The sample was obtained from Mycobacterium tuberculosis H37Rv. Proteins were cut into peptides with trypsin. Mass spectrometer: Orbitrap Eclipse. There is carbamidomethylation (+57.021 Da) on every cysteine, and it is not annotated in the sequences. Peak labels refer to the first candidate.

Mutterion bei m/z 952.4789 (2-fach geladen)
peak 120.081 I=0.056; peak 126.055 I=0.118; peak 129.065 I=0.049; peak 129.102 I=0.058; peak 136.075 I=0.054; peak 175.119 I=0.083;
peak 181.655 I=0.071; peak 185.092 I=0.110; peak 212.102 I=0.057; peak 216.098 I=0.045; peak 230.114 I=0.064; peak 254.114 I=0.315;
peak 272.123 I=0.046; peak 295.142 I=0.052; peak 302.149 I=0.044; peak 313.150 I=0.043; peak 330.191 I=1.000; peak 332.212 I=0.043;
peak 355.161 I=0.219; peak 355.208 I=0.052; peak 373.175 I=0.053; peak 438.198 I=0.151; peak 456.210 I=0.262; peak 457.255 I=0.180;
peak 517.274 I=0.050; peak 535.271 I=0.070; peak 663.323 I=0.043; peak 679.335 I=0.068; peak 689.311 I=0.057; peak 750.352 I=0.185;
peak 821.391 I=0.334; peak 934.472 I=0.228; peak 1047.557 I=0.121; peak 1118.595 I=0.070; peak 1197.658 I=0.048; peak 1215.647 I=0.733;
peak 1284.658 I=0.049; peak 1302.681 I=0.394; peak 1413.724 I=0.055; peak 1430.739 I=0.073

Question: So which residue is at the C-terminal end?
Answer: R, arginine.

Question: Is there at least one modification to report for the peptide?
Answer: Yes, the peptide has acetylation on the N-terminus.

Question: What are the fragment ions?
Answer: y1+ (175.119), int. SP (185.092), int. QT-H2O (212.102), int. QS (216.098), int. QT (230.114), b2-H2O+ (254.114), b2+ (272.123), int. QSP-H2O (295.142), int. QSP (313.150), b3-H2O+ (355.161), b3+ (373.175), b4-H2O+ (456.210), y5+ (663.323), b6+ (689.311), y6+ (750.352), y7+ (821.391), y8+ (934.472), y9+ (1047.557), y10+ (1118.595), y11+ (1215.647), y12+ (1302.681), y13-NH3+ (1413.724), y13+ (1430.739)

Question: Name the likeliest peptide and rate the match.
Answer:
1) [Acetyl]-TQTTQSPALIASQSSWR: 0.99